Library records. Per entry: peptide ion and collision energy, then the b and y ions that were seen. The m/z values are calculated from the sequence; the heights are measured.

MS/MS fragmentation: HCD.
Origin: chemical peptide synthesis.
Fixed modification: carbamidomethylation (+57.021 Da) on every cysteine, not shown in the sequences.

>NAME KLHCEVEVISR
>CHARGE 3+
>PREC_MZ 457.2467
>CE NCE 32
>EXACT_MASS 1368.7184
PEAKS
(175.1190,0.25)(y1) (188.1212,0.04)(y3²⁺) (190.1263,0.01)(b3²⁺) (237.6554,0.02)(y4²⁺) (242.1863,0.05)(b2) (262.1510,0.44)(y2) (270.1416,0.05)(b4²⁺) (334.6629,0.36)(b5²⁺) (375.2350,0.87)(y3) (379.2452,0.12)(b3)
(384.1971,0.26)(b6²⁺) (448.7184,0.17)(b7²⁺) (474.3035,0.90)(y4) (498.2526,0.02)(b8²⁺) (539.2759,0.05)(b4) (564.7770,0.07)(y9²⁺) (598.3106,0.01)(b10²⁺) (603.3461,1.00)(y5) (621.3190,0.02)(y10²⁺) (668.3185,0.23)(b5)
(702.4145,0.20)(y6) (767.3868,0.10)(b6) (831.4570,0.04)(y7) (896.4294,0.12)(b7) (991.4877,0.04)(y8) (995.4979,0.02)(b8)

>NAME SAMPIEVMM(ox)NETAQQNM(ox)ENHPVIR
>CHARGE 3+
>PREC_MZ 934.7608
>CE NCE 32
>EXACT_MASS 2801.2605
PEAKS
(159.0764,0.23)(b2) (175.1190,0.30)(y1) (288.2030,0.17)(y2) (290.1169,0.06)(b3) (387.1697,0.09)(b4) (484.3242,1.00)(y4) (621.3831,0.23)(y5) (726.8542,0.06)(y12²⁺) (735.4260,0.14)(y6) (777.3781,0.16)(y13²⁺)
(841.8994,0.09)(y14²⁺) (864.4686,0.13)(y7) (898.9208,0.20)(y15²⁺) (972.4385,0.22)(y16²⁺) (1037.9587,0.32)(y17²⁺) (1087.4930,0.20)(y18²⁺) (1125.5470,0.20)(y9) (1152.0143,0.32)(y19²⁺) (1208.5563,0.06)(y20²⁺) (1249.5261,0.06)(b11)
(1253.6056,0.17)(y10) (1257.0828,0.19)(y21²⁺) (1381.6641,0.09)(y11)

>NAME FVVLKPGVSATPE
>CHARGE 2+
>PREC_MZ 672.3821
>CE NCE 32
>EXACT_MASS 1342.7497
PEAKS
(148.0604,0.01)(y1) (245.1132,1.00)(y2) (247.1441,0.21)(b2) (346.1609,0.05)(y3) (346.2125,0.19)(b3) (459.2966,0.04)(b4) (587.3915,0.01)(b5) (757.3727,0.04)(y8) (840.5342,0.01)(b8) (885.4677,0.03)(y9)
(1097.6201,0.03)(y11) (1099.6510,0.05)(b11)

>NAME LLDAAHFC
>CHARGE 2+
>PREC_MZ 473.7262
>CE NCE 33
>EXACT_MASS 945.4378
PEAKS
(179.0485,0.11)(y1) (227.1754,0.20)(b2) (326.1169,0.23)(y2) (342.2024,0.07)(b3) (463.1758,0.62)(y3) (534.2130,0.16)(y4) (605.2501,0.24)(y5) (720.2770,1.00)(y6) (833.3610,0.33)(y7)

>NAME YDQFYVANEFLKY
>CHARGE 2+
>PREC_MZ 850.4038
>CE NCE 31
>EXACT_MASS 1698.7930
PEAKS
(182.0812,0.04)(y1) (279.0975,0.45)(b2) (310.1761,0.74)(y2) (407.1561,1.00)(b3) (423.2602,0.18)(y3) (554.2245,0.41)(b4) (570.3286,0.23)(y4) (699.3712,0.08)(y5) (717.2878,0.12)(b5) (813.4141,0.23)(y6)
(816.3563,0.06)(b6) (884.4512,0.72)(y7) (983.5197,0.59)(y8) (1130.4789,0.04)(b9) (1146.5830,0.67)(y9) (1293.6514,0.30)(y10) (1421.7100,0.04)(y11)

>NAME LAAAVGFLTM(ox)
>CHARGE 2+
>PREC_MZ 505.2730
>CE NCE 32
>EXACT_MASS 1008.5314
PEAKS
(166.0532,0.83)(y1) (185.1284,0.41)(b2) (256.1656,0.30)(b3) (267.1009,1.00)(y2) (327.2027,0.20)(b4) (380.1850,0.26)(y3) (426.2711,0.06)(b5) (483.2926,0.05)(b6) (584.2748,0.05)(y5) (630.3610,0.11)(b7)
(683.3433,0.06)(y6)

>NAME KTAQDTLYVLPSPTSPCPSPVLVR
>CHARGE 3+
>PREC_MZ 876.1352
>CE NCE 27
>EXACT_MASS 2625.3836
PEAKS
(175.1190,0.07)(y1) (274.1874,0.03)(y2) (292.2000,0.01)(y5²⁺) (379.7058,0.01)(b7²⁺) (384.2423,0.03)(y7²⁺) (387.2714,0.04)(y3) (429.2456,0.01)(b4) (461.2375,0.08)(b8²⁺) (464.2577,0.06)(y8²⁺) (510.7717,0.10)(b9²⁺)
(512.7841,0.45)(y9²⁺) (544.2725,0.03)(b5) (556.3000,0.19)(y10²⁺) (567.3137,0.04)(b10²⁺) (583.3926,0.06)(y5) (615.8401,0.03)(b11²⁺) (645.3203,0.03)(b6) (655.3503,0.88)(y12²⁺) (670.4246,0.03)(y6) (698.8663,0.07)(y13²⁺)
(747.3927,1.00)(y14²⁺) (758.4043,0.18)(b7) (767.4774,0.49)(y7) (803.9347,0.29)(y15²⁺) (921.4677,0.33)(b8) (927.5081,0.09)(y8) (1020.5360,0.59)(b9) (1024.5608,0.87)(y9) (1111.5929,0.16)(y10) (1133.6201,0.89)(b10)
(1212.6405,0.07)(y11) (1309.6932,0.22)(y12) (1317.7048,0.20)(b12) (1396.7253,0.07)(y13) (1493.7781,0.31)(y14) (1515.8053,0.02)(b14) (1602.8374,0.04)(b15) (1606.8622,0.01)(y15)

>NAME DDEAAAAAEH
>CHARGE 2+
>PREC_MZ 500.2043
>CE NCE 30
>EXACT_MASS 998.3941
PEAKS
(231.0612,1.00)(b2) (356.1565,0.17)(y3) (360.1038,0.58)(b3) (427.1936,0.40)(y4) (431.1409,0.25)(b4) (498.2307,0.69)(y5) (569.2678,0.92)(y6) (640.3049,0.71)(y7) (769.3475,0.16)(y8)

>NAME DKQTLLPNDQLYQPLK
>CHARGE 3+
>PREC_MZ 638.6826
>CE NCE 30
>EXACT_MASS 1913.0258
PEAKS
(147.1128,0.66)(y1) (244.1292,0.12)(b2) (260.1969,0.19)(y2) (357.2496,0.94)(y3) (372.1878,0.06)(b3) (473.2354,0.09)(b4) (485.3082,0.12)(y4) (513.2667,0.06)(b9²⁺) (586.3195,0.31)(b5) (608.3220,1.00)(y10²⁺)
(648.3715,0.56)(y5) (664.8641,0.16)(y11²⁺) (699.4036,0.53)(b6) (761.4556,0.34)(y6) (889.5142,0.09)(y7) (1004.5411,0.12)(y8) (1025.5262,0.06)(b9) (1118.5841,0.09)(y9) (1153.5848,0.06)(b10) (1215.6368,0.09)(y10)